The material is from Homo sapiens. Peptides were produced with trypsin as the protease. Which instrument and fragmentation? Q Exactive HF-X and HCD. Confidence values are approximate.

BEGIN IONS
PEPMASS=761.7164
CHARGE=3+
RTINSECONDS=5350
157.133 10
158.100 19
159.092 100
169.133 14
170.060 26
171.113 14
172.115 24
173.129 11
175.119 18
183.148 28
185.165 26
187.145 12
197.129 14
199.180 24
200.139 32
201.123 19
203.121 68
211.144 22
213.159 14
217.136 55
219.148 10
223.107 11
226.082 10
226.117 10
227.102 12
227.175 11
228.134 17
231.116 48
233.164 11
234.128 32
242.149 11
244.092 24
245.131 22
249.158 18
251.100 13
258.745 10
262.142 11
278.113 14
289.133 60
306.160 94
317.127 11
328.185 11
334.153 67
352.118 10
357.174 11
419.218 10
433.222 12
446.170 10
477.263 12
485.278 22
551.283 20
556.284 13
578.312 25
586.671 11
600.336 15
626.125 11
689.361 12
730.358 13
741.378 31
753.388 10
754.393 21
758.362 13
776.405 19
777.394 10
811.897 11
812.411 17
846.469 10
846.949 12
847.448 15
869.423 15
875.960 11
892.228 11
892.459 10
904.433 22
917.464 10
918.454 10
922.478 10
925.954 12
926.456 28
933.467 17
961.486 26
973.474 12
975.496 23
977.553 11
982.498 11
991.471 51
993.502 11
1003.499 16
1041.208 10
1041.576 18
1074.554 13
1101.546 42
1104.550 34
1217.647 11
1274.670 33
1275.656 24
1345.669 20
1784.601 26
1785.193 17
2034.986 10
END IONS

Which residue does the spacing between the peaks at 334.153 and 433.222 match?
Gap 99.069: valine (V), residue mass 99.068.

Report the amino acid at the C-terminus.
K (lysine).

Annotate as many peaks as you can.
  262.142 y2 +DK
  477.263 y4 +SK
  578.312 y5 +T
  741.378 y6 +Y
  904.433 y7 +Y
  991.471 y8 +S
  1104.550 y9 +L
  1217.647 y10 +L
  1274.670 y11 +G
  811.897 y14(2+) +YNA
  869.423 y15(2+) +D
  925.954 y16(2+) +L
  975.496 y17(2+) +V
  334.153 b2 +WF
  433.222 b3 +V
  973.474 y8-H2O
  917.464 y16-NH3(2+)
  1275.656 b11-NH3
  306.160 a2
  242.149 AGL internal
  328.185 VLD internal
  159.092 immonium W

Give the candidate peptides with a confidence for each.
WFVLDYNAGLLSYYTSKDK
Match confidence: confident, 99%

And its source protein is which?
Oxysterol-binding protein-related protein 9 (OSBPL9, Q96SU4), residues 23 to 41.

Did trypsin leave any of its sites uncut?
The peptide has 1, after K17.

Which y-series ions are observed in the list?
y2, y4, y5, y6, y7, y8, y9, y10, y11, y14, y15, y16 and y17.